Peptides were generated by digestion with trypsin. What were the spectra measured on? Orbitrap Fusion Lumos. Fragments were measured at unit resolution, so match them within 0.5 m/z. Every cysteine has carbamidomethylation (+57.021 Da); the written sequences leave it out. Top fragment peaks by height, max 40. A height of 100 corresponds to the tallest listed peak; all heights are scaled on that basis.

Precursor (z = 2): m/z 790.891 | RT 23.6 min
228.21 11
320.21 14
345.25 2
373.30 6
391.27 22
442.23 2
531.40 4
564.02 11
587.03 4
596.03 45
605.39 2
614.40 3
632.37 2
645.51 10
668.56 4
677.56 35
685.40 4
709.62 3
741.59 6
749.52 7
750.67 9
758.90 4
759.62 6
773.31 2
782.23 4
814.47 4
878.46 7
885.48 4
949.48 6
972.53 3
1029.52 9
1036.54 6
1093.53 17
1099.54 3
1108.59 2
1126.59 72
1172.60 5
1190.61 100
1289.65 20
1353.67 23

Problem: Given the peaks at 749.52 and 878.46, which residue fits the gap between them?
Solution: Measured gap 128.94 versus residue mass 129.04: a match to glutamate (E).

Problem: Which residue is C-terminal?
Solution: R, arginine.

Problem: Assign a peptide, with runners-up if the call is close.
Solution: VKYPGSAEAM[+15.9949]GEAVR, 0.99

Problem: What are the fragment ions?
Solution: 228.21 = b(2), 345.25 = y(3), 373.30 = b(3)-H2O, 391.27 = b(3), 531.40 = y(5), 596.03 = y(12)²⁺, 614.40 = b(6)-H2O, 632.37 = b(6), 645.51 = b(13)-H2O²⁺, 677.56 = y(13)²⁺, 685.40 = b(7)-H2O, 741.59 = y(14)²⁺, 749.52 = y(7), 814.47 = b(8)-H2O, 878.46 = y(8), 885.48 = b(9)-H2O, 949.48 = y(9), 1036.54 = y(10), 1093.53 = y(11), 1172.60 = y(12)-H2O, 1190.61 = y(12), 1289.65 = b(13)-H2O, 1353.67 = y(13)

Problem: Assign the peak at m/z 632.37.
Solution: That peak, m/z 632.37, is b(6): the first 6 residues (VKYPGS), charge 1+.

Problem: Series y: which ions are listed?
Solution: y3, y5, y7, y8, y9, y10, y11, y12, y13 and y14.

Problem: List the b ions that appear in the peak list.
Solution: b2, b3 and b6.